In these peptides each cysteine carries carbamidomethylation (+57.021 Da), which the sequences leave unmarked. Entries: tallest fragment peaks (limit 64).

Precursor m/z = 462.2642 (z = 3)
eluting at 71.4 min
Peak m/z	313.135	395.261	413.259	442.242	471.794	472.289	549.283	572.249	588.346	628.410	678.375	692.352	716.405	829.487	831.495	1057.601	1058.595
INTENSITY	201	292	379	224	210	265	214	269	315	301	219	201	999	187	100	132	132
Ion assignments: y5 (588.346); y6 (716.405); y7 (829.487); y8^2 (471.794); y9 (1057.601); int(GEVR) (442.242); y9 iso1 (1058.595)
Candidate: DLVDILQGEVRK
Probability correct: 0.90
Modifications: none | Chemical formula: C60H105N17O20 | Error: -1.0 ppm | Matched intensity: 47% | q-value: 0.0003 | Taxon: Flavobacterium johnsoniae | Order not fixed by the main ion series: D1-V3, G8-K12

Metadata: The sample was sourced from Flavobacterium johnsoniae. The sample: medium: CYE medium. Peptides were produced with trypsin as the protease. Which instrument? timsTOF Pro.